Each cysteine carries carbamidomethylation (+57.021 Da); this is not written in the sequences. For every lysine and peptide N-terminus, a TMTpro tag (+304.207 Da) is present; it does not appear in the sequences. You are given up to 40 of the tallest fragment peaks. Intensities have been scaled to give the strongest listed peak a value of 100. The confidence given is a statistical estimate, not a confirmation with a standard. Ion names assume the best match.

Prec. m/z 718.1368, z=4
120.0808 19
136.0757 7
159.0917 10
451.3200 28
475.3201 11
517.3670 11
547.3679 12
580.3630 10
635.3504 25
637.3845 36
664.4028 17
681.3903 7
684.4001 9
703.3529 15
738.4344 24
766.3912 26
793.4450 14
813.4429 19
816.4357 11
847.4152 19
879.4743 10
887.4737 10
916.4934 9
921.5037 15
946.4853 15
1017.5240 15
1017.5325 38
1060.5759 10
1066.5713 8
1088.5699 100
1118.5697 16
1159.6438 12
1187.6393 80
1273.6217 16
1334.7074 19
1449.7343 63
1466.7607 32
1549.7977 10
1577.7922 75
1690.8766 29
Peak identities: 451.3200 -> y1, 580.3630 -> y2, 637.3845 -> y3, 738.4344 -> y4, 1066.5713 -> y7, 684.4001 -> b3, 813.4429 -> b4, 1017.5325 -> b6, 1088.5699 -> b7, 1187.6393 -> b8, 1334.7074 -> b9, 1449.7343 -> b10, 1577.7922 -> b11, 1690.8766 -> b12, 1060.5759 -> a7, 1159.6438 -> a8, 1549.7977 -> a11, 120.0808 -> imm F
Interpretation: IHEEFGAVFDQLIAEQTGEK
ID confidence: 99%
Theoretical neutral mass: 2868.5155 Da | Precursor mass error: +0.9 ppm | Intensity explained: 65% | Bond coverage: 14 of 19 | Organism: Rattus norvegicus | Precursor neutral mass: 2868.518 Da | Order not fixed by the main ion series: I1-E3, F5-G6, A14-Q16

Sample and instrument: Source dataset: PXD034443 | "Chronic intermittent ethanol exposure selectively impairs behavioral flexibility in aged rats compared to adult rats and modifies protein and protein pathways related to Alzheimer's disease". The sample was prepared from Rattus norvegicus. Experimental condition: material: hippocampus; time: young adult (8 weeks old at start); tmt mix: ethanol gavage and water gavage rats; fraction: 1. The peptides result from digestion with trypsin. Acquisition instrument: Q Exactive HF.